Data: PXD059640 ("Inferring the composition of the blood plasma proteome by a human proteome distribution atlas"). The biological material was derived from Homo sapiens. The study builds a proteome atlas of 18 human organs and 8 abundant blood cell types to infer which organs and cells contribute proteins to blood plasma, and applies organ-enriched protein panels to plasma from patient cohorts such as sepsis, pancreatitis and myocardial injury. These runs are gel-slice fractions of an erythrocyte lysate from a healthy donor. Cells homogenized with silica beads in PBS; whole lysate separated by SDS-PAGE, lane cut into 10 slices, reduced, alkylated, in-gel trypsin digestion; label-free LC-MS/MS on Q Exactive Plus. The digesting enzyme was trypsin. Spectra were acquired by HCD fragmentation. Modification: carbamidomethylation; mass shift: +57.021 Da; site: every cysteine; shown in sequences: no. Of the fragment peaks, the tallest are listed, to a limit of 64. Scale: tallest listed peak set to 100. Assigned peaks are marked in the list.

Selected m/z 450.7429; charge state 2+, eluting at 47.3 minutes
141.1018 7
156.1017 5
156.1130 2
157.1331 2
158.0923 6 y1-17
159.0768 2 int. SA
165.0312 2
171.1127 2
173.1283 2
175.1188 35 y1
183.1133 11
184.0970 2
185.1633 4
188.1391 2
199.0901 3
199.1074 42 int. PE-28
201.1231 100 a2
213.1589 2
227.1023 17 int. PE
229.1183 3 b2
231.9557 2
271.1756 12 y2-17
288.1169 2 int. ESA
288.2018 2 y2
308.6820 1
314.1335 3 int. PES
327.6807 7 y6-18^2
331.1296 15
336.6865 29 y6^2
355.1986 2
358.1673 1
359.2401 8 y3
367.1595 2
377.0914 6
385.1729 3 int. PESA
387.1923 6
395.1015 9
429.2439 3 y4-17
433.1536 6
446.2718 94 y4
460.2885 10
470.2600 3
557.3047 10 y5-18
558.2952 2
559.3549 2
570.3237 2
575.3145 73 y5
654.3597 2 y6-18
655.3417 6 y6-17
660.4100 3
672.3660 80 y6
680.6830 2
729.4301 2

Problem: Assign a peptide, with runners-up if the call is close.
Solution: DLPESALR
How sure: very high

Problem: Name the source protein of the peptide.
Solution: Bifunctional purine biosynthesis protein ATIC (ATIC, P31939), residues 409 to 416.